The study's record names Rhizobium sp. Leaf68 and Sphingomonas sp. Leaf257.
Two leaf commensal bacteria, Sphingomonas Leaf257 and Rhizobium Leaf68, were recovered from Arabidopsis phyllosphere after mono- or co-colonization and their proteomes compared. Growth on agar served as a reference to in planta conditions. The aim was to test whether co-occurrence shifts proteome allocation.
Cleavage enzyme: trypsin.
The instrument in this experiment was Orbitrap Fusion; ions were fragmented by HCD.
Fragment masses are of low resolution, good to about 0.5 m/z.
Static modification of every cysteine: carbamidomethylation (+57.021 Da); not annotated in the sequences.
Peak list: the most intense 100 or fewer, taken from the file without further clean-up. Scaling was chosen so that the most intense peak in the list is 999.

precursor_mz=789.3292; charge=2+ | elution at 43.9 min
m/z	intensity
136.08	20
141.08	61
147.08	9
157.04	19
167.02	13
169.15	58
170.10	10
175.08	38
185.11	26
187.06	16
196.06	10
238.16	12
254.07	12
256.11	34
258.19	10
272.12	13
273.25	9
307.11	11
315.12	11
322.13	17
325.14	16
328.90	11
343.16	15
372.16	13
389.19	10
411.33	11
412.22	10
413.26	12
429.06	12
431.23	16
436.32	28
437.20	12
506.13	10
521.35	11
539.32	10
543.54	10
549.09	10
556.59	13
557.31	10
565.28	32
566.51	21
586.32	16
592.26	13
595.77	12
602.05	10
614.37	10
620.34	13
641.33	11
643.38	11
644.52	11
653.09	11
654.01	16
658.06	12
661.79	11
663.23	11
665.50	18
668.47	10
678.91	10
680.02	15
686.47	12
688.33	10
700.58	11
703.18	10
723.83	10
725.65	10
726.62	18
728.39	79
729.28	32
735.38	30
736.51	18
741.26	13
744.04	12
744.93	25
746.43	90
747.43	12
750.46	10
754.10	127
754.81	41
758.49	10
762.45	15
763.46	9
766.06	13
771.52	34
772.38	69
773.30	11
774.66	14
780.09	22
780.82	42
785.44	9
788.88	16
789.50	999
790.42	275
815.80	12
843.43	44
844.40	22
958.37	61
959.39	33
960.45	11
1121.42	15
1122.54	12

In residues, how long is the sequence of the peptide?
The peptide has 14 residues.

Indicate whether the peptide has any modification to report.
No.

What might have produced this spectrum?
APSSGGYDDYENFR
Reliability: 99%

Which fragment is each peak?
y1 (175.08); y2 (322.13); y3 (436.32); y4 (565.28); y5 (728.39); y6 (843.43); y7 (958.37); y8 (1121.42); y11(2+) (661.79); y13(2+) (754.10); b2 (169.15); b3 (256.11); b4 (343.16); b7 (620.34); b8 (735.38); b3-18 (238.16); b4-18 (325.14); a2 (141.08); p-18(2+) (780.82); Imm-Y (136.08); y5 M+1 (729.28); b8 M+1 (736.51); y6 M+1 (844.40); y7 M+1 (959.39); y8 M+1 (1122.54)

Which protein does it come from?
CocE/NonD family hydrolase (N4G62_05395, A0ABU5LNF3, Sphingomonas sanguinis), residues 250 to 263; number of other genes with the same peptide: 3.

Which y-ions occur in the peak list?
y1, y2, y3, y4, y5, y6, y7, y8, y11 and y13.